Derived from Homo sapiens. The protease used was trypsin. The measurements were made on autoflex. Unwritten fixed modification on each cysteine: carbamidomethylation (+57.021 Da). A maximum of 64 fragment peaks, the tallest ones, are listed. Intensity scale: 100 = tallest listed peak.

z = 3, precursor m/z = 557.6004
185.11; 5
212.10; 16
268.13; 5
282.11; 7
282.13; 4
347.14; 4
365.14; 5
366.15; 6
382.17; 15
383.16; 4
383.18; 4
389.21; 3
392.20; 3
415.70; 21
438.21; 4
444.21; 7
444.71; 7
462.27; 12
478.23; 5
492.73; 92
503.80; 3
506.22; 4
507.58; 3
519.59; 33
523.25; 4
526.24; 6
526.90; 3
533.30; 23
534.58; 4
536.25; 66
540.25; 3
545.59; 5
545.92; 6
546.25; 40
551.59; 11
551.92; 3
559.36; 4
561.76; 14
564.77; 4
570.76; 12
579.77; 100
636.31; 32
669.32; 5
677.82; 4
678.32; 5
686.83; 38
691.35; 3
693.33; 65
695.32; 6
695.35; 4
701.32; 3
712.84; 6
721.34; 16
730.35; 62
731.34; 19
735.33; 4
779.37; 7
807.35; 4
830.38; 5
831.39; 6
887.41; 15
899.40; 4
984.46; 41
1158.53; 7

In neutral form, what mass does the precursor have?
The neutral mass is 1669.779 Da, from (m/z − 1.00728) × 3.

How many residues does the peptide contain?
16 amino acid residues.

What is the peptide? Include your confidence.
NPSTISSPGHCASLSR 99%

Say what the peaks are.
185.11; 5 n/a
212.10; 16 b2
268.13; 5 n/a
282.11; 7 b3-NH3
282.13; 4 n/a
347.14; 4 n/a
365.14; 5 n/a
366.15; 6 n/a
382.17; 15 b4-H2O
383.16; 4 b4-NH3
383.18; 4 n/a
389.21; 3 n/a
392.20; 3 n/a
415.70; 21 y7^2
438.21; 4 n/a
444.21; 7 y8^2
444.71; 7 n/a
462.27; 12 y4
478.23; 5 n/a
492.73; 92 y9^2
503.80; 3 n/a
506.22; 4 n/a
507.58; 3 n/a
519.59; 33 y15^3
523.25; 4 n/a
526.24; 6 n/a
526.90; 3 n/a
533.30; 23 y5
534.58; 4 n/a
536.25; 66 y10^2
540.25; 3 n/a
545.59; 5 n/a
545.92; 6 n/a
546.25; 40 n/a
551.59; 11 precursor-H2O^3
551.92; 3 precursor-NH3^3
559.36; 4 n/a
561.76; 14 n/a
564.77; 4 n/a
570.76; 12 y11-H2O^2
579.77; 100 y11^2
636.31; 32 y12^2
669.32; 5 b7-H2O
677.82; 4 y13-H2O^2
678.32; 5 y13-NH3^2
686.83; 38 y13^2
691.35; 3 n/a
693.33; 65 y6
695.32; 6 n/a
695.35; 4 n/a
701.32; 3 n/a
712.84; 6 n/a
721.34; 16 y14-H2O^2
730.35; 62 y14^2
731.34; 19 n/a
735.33; 4 n/a
779.37; 7 n/a
807.35; 4 n/a
830.38; 5 y7
831.39; 6 y7 iso1
887.41; 15 y8
899.40; 4 n/a
984.46; 41 y9
1158.53; 7 y11